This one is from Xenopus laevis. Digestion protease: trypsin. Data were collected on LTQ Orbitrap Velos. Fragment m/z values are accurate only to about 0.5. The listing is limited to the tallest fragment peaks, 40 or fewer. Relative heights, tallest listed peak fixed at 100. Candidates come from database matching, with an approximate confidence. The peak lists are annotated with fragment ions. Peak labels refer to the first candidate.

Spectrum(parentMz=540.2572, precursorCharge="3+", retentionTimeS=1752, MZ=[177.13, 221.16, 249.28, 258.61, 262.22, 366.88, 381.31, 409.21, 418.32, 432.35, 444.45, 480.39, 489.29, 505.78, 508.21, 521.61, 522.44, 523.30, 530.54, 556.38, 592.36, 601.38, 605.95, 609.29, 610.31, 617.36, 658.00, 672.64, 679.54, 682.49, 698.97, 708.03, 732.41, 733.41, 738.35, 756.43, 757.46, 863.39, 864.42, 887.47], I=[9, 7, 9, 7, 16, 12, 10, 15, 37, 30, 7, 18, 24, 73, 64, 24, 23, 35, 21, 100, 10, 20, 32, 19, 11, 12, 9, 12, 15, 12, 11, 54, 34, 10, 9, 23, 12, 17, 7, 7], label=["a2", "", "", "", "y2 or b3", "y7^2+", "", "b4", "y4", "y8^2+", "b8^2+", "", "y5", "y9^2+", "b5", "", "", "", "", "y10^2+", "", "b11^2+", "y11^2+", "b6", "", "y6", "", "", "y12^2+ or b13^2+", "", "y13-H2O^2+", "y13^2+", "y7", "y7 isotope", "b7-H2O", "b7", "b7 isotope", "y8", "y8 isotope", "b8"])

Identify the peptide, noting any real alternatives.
{"GFGFVTFMDQAGVDK": "99%"}

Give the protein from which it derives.
RNA-binding protein Musashi homolog 1 (XELAEV_18007554mg, A0A974I5H7), residues 110 to 124 (other genes whose proteins hold it: 2).

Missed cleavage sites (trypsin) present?
The peptide contains none.

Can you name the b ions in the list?
b4, b5, b6, b7, b8 and b11.

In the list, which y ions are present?
y4, y5, y6, y7, y8, y9, y10, y11 and y13.